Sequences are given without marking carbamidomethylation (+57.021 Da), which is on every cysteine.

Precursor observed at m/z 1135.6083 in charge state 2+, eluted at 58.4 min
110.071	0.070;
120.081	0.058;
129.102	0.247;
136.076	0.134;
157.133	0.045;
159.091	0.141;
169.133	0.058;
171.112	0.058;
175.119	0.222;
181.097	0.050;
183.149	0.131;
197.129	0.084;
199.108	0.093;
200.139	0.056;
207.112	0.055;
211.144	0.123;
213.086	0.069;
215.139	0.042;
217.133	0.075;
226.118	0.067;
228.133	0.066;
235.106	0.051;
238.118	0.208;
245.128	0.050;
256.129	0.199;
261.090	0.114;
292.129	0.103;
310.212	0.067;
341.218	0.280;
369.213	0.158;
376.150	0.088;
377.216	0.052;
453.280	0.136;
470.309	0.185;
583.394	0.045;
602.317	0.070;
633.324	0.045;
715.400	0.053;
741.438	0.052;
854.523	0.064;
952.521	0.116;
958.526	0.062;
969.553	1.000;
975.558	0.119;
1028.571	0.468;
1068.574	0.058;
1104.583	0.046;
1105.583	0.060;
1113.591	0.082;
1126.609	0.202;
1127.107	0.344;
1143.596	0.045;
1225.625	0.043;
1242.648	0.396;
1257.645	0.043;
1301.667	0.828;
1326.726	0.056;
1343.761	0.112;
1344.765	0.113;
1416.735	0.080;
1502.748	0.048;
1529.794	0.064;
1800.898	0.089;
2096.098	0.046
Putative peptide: RTLWAILDGTDQMWLPVVR, 90%
Calculated monoisotopic mass: 2269.2041 Da
Precursor mass error: -0.9 ppm
Intensity explained: 58%
Bond coverage: 8 of 18
Protein: Phosphoglycerate mutase 2 (PGAM2, P15259)
Species: Homo sapiens
Precursor neutral mass: 2269.202 Da
Order not fixed by the main ion series: R1-I6, G9-T10, Q12-W14, P16-V18
Fragment assignments:
110.071	0.070 none;
120.081	0.058 none;
129.102	0.247 none;
136.076	0.134 none;
157.133	0.045 none;
159.091	0.141 imm W;
169.133	0.058 int. PV-28;
171.112	0.058 none;
175.119	0.222 y1;
181.097	0.050 none;
183.149	0.131 int. LP-28;
197.129	0.084 int. PV;
199.108	0.093 none;
200.139	0.056 none;
207.112	0.055 none;
211.144	0.123 int. LP;
213.086	0.069 none;
215.139	0.042 int. TL;
217.133	0.075 none;
226.118	0.067 none;
228.133	0.066 none;
235.106	0.051 none;
238.118	0.208 none;
245.128	0.050 none;
256.129	0.199 none;
261.090	0.114 none;
292.129	0.103 none;
310.212	0.067 int. LPV;
341.218	0.280 none;
369.213	0.158 none;
376.150	0.088 none;
377.216	0.052 none;
453.280	0.136 y4-17;
470.309	0.185 y4;
583.394	0.045 y5;
602.317	0.070 none;
633.324	0.045 none;
715.400	0.053 none;
741.438	0.052 b6;
854.523	0.064 b7;
952.521	0.116 b8-17;
958.526	0.062 none;
969.553	1.000 b8;
975.558	0.119 none;
1028.571	0.468 y8;
1068.574	0.058 none;
1104.583	0.046 none;
1105.583	0.060 none;
1113.591	0.082 none;
1126.609	0.202 precursor-18(2+);
1127.107	0.344 precursor-18(2+) 13C;
1143.596	0.045 y9;
1225.625	0.043 b11-17;
1242.648	0.396 b11;
1257.645	0.043 none;
1301.667	0.828 y11;
1326.726	0.056 none;
1343.761	0.112 none;
1344.765	0.113 none;
1416.735	0.080 none;
1502.748	0.048 none;
1529.794	0.064 none;
1800.898	0.089 b15;
2096.098	0.046 b18

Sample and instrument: The sample is from Homo sapiens. Precursor fragmentation: HCD.